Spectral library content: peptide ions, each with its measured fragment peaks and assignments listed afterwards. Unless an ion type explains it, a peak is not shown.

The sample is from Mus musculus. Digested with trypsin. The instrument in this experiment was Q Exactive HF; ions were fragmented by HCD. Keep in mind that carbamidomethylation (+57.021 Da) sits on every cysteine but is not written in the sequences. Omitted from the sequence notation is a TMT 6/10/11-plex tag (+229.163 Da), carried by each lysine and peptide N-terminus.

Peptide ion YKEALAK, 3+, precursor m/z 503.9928
-----
102.055; 0.05 immonium E,
136.076; 0.10 immonium Y,
230.170; 1.00 tag ion,
365.239; 0.05 a1,
376.276; 0.43 y1,
393.234; 0.09 b1,
440.271; 0.11 b3^2,
447.313; 0.31 y2,
475.789; 0.21 b4^2,
532.331; 0.12 b5^2,
559.372; 0.08 y6^2,
560.397; 0.17 y3,
567.850; 0.06 b6^2,
631.434; 0.08 y4,
879.535; 0.09 b3,
922.576; 0.08 a4,
950.572; 0.16 b4,
1063.657; 0.06 b5
-----
Conf.: 98%

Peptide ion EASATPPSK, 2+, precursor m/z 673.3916
-----
195.113; 0.01 int(PP),
230.170; 0.43 tag ion,
282.145; 0.01 int(PPS),
329.210; 0.01 y4^2,
331.218; 0.13 a1,
359.213; 0.26 b1,
376.276; 0.11 y1,
402.255; 0.06 a2,
430.250; 0.14 b2,
445.297; 0.02 y2-H2O,
463.308; 0.06 y2,
489.287; 0.05 a3,
499.271; 0.02 b3-H2O,
517.282; 0.25 b3,
560.324; 0.10 a4,
560.361; 0.25 y3,
570.309; 0.05 b4-H2O,
588.319; 0.33 b4,
639.403; 0.02 y4-H2O,
657.413; 1.00 y4,
661.372; 0.13 a5,
664.385; 0.04 prec-H2O^2,
671.357; 0.09 b5-H2O,
689.367; 0.37 b5,
740.450; 0.02 y5-H2O,
758.461; 0.11 y5,
768.408; 0.01 b6-H2O,
786.421; 0.01 b6,
829.499; 0.04 y6,
916.529; 0.05 y7,
970.504; 0.01 b8,
987.567; 0.05 y8
-----
Conf.: 99%